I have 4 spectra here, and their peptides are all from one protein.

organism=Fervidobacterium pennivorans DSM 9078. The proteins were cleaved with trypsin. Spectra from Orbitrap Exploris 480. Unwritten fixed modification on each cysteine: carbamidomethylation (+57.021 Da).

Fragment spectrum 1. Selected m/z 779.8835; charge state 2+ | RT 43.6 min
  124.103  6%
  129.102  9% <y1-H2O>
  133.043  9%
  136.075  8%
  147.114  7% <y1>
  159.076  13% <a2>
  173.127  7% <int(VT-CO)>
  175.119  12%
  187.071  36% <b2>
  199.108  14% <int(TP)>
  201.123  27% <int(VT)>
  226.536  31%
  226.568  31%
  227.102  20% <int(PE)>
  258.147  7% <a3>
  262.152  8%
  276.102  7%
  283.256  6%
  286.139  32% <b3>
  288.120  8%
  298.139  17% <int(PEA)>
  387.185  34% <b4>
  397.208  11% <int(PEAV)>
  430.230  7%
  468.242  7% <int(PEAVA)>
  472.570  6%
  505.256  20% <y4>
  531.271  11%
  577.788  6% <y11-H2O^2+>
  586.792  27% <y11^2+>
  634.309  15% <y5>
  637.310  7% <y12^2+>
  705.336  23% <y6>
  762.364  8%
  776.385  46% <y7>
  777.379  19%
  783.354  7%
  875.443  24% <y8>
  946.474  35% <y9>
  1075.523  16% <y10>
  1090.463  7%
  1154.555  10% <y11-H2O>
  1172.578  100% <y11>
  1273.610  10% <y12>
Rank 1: GEVTPEAVAAETQEK
P(correct): 0.99

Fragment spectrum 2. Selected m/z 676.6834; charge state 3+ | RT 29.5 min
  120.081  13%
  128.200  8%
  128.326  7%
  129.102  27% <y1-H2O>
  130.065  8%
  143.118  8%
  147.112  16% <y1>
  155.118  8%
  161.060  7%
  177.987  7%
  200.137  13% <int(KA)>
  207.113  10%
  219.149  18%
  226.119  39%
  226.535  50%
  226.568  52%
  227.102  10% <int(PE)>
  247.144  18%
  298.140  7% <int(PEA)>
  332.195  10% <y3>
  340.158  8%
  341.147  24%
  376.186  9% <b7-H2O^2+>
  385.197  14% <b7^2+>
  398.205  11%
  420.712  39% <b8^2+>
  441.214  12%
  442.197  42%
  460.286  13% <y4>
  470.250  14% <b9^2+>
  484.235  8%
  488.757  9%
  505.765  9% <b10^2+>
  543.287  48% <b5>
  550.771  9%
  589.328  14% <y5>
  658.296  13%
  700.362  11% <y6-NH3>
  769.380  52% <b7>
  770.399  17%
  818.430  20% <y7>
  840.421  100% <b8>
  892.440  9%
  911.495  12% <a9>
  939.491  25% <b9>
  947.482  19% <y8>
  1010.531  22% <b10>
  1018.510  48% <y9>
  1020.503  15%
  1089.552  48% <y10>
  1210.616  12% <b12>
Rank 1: RGEVTPEAVAAETQEKANK
P(correct): 0.99

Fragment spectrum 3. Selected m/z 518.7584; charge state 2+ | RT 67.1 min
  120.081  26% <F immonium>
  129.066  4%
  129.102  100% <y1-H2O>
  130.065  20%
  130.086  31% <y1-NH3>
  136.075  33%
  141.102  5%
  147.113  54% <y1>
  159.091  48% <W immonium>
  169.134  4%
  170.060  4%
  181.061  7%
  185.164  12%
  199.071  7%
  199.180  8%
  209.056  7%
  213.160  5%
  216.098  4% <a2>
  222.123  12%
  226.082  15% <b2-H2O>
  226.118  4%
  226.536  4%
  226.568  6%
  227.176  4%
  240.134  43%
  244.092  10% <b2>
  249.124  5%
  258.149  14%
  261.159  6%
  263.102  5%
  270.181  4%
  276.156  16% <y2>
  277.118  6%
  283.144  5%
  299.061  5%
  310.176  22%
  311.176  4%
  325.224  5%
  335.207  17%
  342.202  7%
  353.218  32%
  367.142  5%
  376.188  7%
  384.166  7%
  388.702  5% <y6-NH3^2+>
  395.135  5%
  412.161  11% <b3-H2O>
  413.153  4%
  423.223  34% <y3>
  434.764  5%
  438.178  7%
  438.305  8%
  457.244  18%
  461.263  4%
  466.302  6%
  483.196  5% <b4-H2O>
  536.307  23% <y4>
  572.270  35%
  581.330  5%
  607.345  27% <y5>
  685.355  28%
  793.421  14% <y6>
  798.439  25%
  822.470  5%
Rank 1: ENWAIFEK
P(correct): 0.99

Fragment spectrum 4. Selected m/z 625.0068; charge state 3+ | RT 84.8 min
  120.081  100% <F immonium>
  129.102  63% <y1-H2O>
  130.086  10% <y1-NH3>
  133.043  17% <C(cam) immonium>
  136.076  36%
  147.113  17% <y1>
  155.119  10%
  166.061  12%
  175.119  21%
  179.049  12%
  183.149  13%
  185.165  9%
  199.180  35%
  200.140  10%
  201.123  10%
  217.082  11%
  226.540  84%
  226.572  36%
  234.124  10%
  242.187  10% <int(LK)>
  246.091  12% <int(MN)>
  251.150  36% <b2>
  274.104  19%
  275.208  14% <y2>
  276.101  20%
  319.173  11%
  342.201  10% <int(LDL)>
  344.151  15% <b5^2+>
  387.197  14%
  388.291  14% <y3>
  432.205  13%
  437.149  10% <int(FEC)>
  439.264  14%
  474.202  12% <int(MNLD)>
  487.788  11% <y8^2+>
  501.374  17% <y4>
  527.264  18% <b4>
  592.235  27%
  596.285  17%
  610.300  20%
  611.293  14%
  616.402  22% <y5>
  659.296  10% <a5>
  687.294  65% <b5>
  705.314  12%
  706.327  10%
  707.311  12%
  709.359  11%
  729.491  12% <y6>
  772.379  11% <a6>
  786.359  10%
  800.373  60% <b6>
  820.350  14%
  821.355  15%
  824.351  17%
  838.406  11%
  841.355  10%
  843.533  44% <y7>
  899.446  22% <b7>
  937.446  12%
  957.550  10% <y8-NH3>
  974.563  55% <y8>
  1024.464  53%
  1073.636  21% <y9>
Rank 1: LHFECIVMNLDLLKK
P(correct): 0.99

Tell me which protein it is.
ABC-type sugar transport system, periplasmic component (Ferpe_0448, H9UAP5).

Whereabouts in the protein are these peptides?
LHFECIVMNLDLLKK (131-145), RGEVTPEAVAAETQEKANK (414-432), GEVTPEAVAAETQEK (415-429), ENWAIFEK (436-443).

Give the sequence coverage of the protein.
42 of its 462 residues (9%).